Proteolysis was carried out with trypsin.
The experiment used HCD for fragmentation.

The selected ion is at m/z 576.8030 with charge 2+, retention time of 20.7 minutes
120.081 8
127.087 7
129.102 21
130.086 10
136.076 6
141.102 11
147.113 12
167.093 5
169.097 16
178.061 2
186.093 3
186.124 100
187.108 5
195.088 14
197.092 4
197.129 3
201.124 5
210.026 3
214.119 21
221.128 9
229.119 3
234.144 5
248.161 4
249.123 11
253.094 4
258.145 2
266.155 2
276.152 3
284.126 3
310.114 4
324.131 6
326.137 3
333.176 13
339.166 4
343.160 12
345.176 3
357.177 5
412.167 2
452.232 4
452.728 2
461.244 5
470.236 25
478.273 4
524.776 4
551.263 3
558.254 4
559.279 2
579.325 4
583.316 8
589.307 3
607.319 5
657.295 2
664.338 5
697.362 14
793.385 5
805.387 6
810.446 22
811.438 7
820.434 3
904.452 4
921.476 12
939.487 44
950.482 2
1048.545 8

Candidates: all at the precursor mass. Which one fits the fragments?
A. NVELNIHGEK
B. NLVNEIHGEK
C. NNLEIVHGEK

(A)

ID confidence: high
Peak annotations:
a2: 186.124
y8: 939.487
y4: 470.236
y7: 810.446
b2: 214.119
y1-H2O: 129.102
int. HG: 195.088
y6: 697.362
y3: 333.176
y1: 147.113
y8-H2O: 921.476
b3: 343.160
y1-NH3: 130.086
y5: 583.316
int. HGE: 324.131
int. VE-CO: 201.124
y8-H2O^2: 461.244
int. HG-CO: 167.093
int. ELN: 357.177
int. LNIH: 478.273
int. ELN-H2O: 339.166
b2-NH3: 197.092
int. VE: 229.119
y2: 276.152
b7: 820.434
b3-NH3: 326.137
y2-H2O: 258.145